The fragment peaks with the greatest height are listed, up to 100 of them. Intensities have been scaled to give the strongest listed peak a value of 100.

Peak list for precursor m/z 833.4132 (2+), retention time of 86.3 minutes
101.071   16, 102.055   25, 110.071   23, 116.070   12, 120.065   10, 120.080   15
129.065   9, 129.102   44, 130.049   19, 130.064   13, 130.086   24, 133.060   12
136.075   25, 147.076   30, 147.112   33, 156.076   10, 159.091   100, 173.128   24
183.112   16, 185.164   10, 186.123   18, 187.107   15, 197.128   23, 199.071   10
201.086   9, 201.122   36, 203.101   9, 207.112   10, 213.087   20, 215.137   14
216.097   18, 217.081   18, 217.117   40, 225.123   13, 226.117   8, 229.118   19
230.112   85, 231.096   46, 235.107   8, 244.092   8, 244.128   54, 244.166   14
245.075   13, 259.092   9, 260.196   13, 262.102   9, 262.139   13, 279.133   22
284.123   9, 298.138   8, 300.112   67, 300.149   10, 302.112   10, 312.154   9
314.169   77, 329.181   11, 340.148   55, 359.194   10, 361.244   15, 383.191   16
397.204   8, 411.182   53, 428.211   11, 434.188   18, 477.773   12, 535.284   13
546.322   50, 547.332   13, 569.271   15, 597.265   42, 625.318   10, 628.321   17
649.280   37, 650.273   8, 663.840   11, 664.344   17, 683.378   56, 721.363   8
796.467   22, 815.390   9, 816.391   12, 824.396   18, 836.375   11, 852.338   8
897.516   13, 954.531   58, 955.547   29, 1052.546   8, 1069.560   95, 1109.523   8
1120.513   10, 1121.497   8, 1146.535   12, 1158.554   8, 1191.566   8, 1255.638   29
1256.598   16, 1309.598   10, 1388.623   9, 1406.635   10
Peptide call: (pyro)-QIDAWDGTIHGQTIK (prob. 99%)
Chemical formula: C74H112N20O24
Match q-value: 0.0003
Protein match: Uncharacterized protein (GXM18_04745, A0ABX6J427)
Taxon: Blautia producta
Observed mass: 1664.812 Da
Residues the ladder does not order: Q1-I2, G11-Q12
Peaks accounted for: 147.112 = y1 | 260.196 = y2 | 361.244 = y3 | 546.322 = y5 | 683.378 = y6 | 796.467 = y7 | 897.516 = y8 | 954.531 = y9 | 477.773 = y9^2 | 1069.560 = y10 | 535.284 = y10^2 | 1255.638 = y11 | 628.321 = y11^2 | 663.840 = y12^2 | 721.363 = y13^2 | 225.123 = b2 | 340.148 = b3 | 411.182 = b4 | 597.265 = b5 | 1120.513 = b10 | 1406.635 = b13 | 129.102 = y1-H2O | 130.086 = y1-NH3 | 1052.546 = y10-NH3 | 207.112 = b2-H2O | 852.338 = b8-H2O | 1388.623 = b13-H2O | 197.128 = a2 | 312.154 = a3 | 383.191 = a4 | 569.271 = a5 | 824.396 = prec-H2O^2 | 101.071 = imm(Q) | 110.071 = imm(H) | 159.091 = imm(W) | 664.344 = y12^2 M+1

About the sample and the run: This one is from Blautia producta ATCC 27340 = DSM 2950. Recorded for this sample: strain: DSM 2950; genome: CP039126; material: cells; time: exponential phase; medium: YCFA; extract: low-molecular-weight fraction, basic depletion (ACN/TEAB). Digest: trypsin. Spectra were acquired by HCD fragmentation.